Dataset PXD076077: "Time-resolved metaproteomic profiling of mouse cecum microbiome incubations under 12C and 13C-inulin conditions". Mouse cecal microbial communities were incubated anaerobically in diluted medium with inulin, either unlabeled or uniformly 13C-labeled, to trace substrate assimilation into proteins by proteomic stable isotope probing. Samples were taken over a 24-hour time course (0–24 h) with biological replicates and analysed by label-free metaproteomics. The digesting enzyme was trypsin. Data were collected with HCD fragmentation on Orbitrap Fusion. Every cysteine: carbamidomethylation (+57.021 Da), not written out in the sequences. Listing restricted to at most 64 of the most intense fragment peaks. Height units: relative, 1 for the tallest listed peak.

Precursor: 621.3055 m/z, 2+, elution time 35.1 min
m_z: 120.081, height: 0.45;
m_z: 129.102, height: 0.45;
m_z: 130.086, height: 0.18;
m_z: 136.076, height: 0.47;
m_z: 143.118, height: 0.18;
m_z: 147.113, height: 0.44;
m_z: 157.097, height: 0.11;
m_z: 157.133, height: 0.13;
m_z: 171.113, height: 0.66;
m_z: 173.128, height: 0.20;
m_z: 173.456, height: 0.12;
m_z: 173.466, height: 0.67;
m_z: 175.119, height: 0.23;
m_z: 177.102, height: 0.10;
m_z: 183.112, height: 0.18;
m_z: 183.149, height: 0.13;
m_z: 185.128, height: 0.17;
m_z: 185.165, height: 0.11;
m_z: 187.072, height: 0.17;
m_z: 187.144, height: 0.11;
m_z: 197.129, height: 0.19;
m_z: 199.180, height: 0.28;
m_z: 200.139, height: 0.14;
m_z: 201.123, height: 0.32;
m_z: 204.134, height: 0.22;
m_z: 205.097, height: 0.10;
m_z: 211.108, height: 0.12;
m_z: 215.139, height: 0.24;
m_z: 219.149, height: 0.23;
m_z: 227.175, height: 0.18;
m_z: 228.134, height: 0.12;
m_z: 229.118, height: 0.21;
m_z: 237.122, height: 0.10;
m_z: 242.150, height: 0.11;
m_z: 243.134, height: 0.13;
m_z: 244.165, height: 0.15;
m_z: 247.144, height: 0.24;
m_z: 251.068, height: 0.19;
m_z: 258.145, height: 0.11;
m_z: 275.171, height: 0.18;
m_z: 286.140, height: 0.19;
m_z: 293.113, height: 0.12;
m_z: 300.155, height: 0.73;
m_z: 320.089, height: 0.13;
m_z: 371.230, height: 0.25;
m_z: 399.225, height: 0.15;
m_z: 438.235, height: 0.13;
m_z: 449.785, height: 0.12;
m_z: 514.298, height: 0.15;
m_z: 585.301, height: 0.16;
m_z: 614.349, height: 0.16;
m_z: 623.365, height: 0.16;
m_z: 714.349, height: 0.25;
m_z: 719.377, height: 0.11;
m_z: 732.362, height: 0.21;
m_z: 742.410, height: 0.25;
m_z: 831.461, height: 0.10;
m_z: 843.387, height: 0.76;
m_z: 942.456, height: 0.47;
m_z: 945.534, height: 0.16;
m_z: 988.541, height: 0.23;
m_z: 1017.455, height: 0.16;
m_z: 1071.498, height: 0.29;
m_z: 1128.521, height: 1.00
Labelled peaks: {"y1+ +K": 147.113, "y2+ +Q": 275.171, "y3+ +Y": 438.235, "y4+ +F": 585.301, "y5+ +E": 714.349, "y6+ +E": 843.387, "y7+ +V": 942.456, "y8+ +E": 1071.498, "y9+ +G": 1128.521, "b2+ +IG": 171.113, "b3+ +E": 300.155, "b4+ +V": 399.225, "y1-H2O+": 129.102, "y1-NH3+": 130.086, "y2-NH3+": 258.145, "a2+": 143.118, "a4+": 371.230, "int. GE": 187.072, "int. EV-CO": 201.123, "int. EV-H2O": 211.108, "int. EV": 229.118, "int. GEV": 286.140, "immonium F": 120.081, "immonium Y": 136.076}
Assignment: IGEVEEFYQK
Probability: 0.99
PTMs: none; Molecular formula: C57H84N12O19; Calculated monoisotopic mass: 1240.5976 Da; Precursor error: -0.9 ppm; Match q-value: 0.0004; Precursor neutral mass: 1240.596 Da; Order taken from the database: none